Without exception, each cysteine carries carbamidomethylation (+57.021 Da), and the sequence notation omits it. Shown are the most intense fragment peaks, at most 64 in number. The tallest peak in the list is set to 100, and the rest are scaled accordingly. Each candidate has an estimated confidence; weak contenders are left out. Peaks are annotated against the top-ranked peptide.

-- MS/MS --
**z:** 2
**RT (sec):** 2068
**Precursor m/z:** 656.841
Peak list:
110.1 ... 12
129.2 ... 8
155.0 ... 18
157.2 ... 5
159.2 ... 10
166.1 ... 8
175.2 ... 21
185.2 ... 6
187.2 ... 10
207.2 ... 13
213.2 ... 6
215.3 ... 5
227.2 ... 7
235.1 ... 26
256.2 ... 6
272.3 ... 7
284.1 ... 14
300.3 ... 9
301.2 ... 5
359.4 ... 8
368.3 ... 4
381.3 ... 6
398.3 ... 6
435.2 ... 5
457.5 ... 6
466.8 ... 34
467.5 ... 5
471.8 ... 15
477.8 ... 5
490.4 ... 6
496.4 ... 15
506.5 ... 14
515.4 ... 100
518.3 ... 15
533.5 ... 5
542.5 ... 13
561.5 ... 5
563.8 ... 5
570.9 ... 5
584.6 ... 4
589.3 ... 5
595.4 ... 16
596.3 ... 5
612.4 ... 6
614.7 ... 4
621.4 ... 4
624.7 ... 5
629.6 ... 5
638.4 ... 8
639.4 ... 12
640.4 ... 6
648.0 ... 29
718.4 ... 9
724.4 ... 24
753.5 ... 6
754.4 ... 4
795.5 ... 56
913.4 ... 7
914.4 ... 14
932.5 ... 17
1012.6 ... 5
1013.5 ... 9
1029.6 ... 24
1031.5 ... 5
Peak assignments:
y1 +R 175.2
y3 +AL 359.4
y4 +H 496.4
y5 +V 595.4
y6 +E 724.4
y7 +A 795.5
y7^2 398.3
y8 +H 932.5
y8^2 466.8
y9 +P 1029.6
y9^2 515.4
b2 +[+26.0157]-AG 155.0
b3 +E 284.1
b4 +P 381.3
b5 +H 518.3
b6 +A 589.3
b7 +E 718.4
y1-18 157.2
y9-17 1012.6
y9-18^2 506.5
a3 256.2
a5 490.4
p-18^2 648.0
H immonium 110.1
y5 iso1 596.3
Possible peptides:
#1 [+26.0157]-AGEPHAEVHALR - 80%

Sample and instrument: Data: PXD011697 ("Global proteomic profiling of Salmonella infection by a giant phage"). Cells pelleted, boiled in SDS buffer, separated on 12% SDS-PAGE, each lane cut into six slices, reduced (TCEP), alkylated (iodoacetamide), trypsin digested in gel; HPLC-ESI-MS/MS on Orbitrap Fusion Lumos. Experimental condition: organism: Salmonella enterica serovar Typhimurium; material: cells; medium: M9CA medium with glucose. The sample was digested using trypsin. The instrument was Orbitrap Fusion Lumos. MS2 resolution: low (0.5 m/z tolerance).